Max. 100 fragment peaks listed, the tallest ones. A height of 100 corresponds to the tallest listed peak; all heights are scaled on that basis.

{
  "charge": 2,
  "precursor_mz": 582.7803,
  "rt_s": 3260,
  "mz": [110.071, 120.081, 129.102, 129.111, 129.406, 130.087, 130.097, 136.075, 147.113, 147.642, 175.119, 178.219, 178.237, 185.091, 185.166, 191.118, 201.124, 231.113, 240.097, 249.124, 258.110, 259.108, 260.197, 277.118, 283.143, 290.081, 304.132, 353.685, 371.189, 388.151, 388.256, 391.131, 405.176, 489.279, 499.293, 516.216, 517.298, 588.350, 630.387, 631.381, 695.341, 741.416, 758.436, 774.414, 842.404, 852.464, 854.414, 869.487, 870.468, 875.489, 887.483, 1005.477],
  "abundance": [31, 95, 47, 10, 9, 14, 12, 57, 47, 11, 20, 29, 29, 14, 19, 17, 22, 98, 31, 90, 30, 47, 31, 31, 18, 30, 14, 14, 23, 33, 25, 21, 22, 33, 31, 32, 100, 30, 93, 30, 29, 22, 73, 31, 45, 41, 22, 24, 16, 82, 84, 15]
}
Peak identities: 175.119 [y1] | 489.279 [y4] | 588.350 [y5] | 774.414 [y6] | 875.489 [y7] | 290.081 [b2] | 391.131 [b3]
Leading candidate: C[Carbamidomethyl]ETWVSNLR
Assignment confidence: 90%
Mods: carbamidomethylation on C1 | Molecular formula: C49H77N15O16S | Monoisotopic mass: 1163.5393 Da | Share of listed intensity explained: 13% | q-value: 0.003 | Protein's organism: Mus musculus

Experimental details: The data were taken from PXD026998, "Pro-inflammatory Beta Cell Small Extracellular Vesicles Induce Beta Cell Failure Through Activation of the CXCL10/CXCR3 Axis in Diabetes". Sample origin: Mus musculus. Experimental condition: strain: MIN6; material: small extracellular vesicles from beta cells. The sample was digested using trypsin. Spectra from Orbitrap Fusion Lumos, fragmentation method HCD.